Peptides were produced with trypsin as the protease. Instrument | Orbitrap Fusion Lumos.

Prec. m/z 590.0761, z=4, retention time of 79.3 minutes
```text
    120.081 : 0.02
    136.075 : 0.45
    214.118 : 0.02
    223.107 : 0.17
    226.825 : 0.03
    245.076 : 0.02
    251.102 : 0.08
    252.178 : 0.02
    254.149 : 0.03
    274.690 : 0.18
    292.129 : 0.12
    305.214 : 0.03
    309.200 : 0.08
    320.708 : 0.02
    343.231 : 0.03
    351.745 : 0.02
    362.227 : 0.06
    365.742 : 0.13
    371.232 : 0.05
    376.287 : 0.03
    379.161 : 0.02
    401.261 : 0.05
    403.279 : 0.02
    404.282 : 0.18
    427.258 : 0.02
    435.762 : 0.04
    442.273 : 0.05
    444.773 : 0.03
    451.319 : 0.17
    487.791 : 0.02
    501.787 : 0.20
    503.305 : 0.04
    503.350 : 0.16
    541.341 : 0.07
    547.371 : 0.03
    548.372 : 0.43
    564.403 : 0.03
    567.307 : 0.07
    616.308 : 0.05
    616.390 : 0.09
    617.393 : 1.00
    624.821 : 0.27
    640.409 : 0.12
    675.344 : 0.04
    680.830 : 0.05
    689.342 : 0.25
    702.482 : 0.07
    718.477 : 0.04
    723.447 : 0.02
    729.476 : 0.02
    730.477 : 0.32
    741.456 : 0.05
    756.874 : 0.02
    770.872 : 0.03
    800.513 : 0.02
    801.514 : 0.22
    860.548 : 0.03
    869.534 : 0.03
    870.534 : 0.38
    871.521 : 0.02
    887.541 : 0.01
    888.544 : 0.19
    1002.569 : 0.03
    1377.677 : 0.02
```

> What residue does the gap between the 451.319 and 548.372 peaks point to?
The difference is 97.053, which corresponds to proline (P), residue mass 97.053.

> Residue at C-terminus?
Lysine, written K.

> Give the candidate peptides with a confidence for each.
[+304.2071]-HVVTFNMDEYVGLPK[+304.2071]
Match confidence: 0.99
Lower-ranked matches: n/a

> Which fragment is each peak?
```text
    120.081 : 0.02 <immonium F>
    136.075 : 0.45 <immonium Y>
    214.118 : 0.02 <?>
    223.107 : 0.17 <?>
    226.825 : 0.03 <?>
    245.076 : 0.02 <int DE>
    251.102 : 0.08 <?>
    252.178 : 0.02 <?>
    254.149 : 0.03 <?>
    274.690 : 0.18 <y2²⁺>
    292.129 : 0.12 <?>
    305.214 : 0.03 <tag ion>
    309.200 : 0.08 <?>
    320.708 : 0.02 <b3²⁺>
    343.231 : 0.03 <?>
    351.745 : 0.02 <?>
    362.227 : 0.06 <b4-H2O²⁺>
    365.742 : 0.13 <?>
    371.232 : 0.05 <b4²⁺>
    376.287 : 0.03 <?>
    379.161 : 0.02 <?>
    401.261 : 0.05 <?>
    403.279 : 0.02 <?>
    404.282 : 0.18 <?>
    427.258 : 0.02 <?>
    435.762 : 0.04 <b5-H2O²⁺>
    442.273 : 0.05 <b1>
    444.773 : 0.03 <?>
    451.319 : 0.17 <y1>
    487.791 : 0.02 <?>
    501.787 : 0.20 <b6²⁺>
    503.305 : 0.04 <?>
    503.350 : 0.16 <?>
    541.341 : 0.07 <b2>
    547.371 : 0.03 <?>
    548.372 : 0.43 <y2>
    564.403 : 0.03 <?>
    567.307 : 0.07 <b7²⁺>
    616.308 : 0.05 <b8-NH3²⁺>
    616.390 : 0.09 <?>
    617.393 : 1.00 <?>
    624.821 : 0.27 <b8²⁺>
    640.409 : 0.12 <b3>
    675.344 : 0.04 <?>
    680.830 : 0.05 <b9-NH3²⁺>
    689.342 : 0.25 <b9²⁺>
    702.482 : 0.07 <?>
    718.477 : 0.04 <y4>
    723.447 : 0.02 <b4-H2O>
    729.476 : 0.02 <?>
    730.477 : 0.32 <?>
    741.456 : 0.05 <b4>
    756.874 : 0.02 <?>
    770.872 : 0.03 <b10²⁺>
    800.513 : 0.02 <y5-NH3>
    801.514 : 0.22 <?>
    860.548 : 0.03 <?>
    869.534 : 0.03 <?>
    870.534 : 0.38 <?>
    871.521 : 0.02 <?>
    887.541 : 0.01 <?>
    888.544 : 0.19 <?>
    1002.569 : 0.03 <b6>
    1377.677 : 0.02 <b9>
```

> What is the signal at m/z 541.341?
Peak m/z 541.341 -> b2: the first 2 residues (HV), charge 1+.

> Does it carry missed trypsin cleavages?
No, none.